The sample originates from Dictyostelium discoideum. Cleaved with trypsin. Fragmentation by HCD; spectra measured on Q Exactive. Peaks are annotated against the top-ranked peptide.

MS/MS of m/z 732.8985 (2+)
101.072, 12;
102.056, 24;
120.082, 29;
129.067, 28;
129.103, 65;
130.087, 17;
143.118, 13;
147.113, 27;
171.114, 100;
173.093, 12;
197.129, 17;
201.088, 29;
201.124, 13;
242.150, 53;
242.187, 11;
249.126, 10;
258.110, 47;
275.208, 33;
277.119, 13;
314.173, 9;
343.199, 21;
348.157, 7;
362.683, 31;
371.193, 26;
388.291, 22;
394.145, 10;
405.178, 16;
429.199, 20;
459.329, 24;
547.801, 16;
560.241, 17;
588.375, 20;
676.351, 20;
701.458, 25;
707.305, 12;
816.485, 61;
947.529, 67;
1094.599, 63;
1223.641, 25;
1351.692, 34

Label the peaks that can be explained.
147.11: y1 | 275.21: y2 | 388.29: y3 | 459.33: y4 | 588.38: y5 | 701.46: y6 | 816.49: y7 | 947.53: y8 | 1094.60: y9 | 547.80: y9 2+ | 1223.64: y10 | 1351.69: y12 | 676.35: y12 2+ | 171.11: b2 | 242.15: b3 | 371.19: b4 | 129.10: y1-H2O | 130.09: y1-NH3 | 143.12: a2 | 343.20: a4 | 101.07: int. GA-CO | 129.07: int. GA | 173.09: int. AE-CO | 201.09: int. AE | 242.19: int. LK | 249.13: int. EF-CO | 258.11: int. GAE | 277.12: int. EF | 314.17: int. IEA | 348.16: int. AEF | 394.15: int. FMD | 405.18: int. GAEF | 429.20: int. DIEA | 102.06: imm(E) | 120.08: imm(F)

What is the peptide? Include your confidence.
IGAEFMDIEALKK (almost certain, 99%)

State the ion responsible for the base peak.
The peak at m/z 171.114 belongs to b2, i.e. the first 2 residues (IG), charge 1+.

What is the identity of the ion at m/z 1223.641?
The peak at m/z 1223.641 belongs to y10, i.e. the last 10 residues (EFMDIEALKK), charge 1+.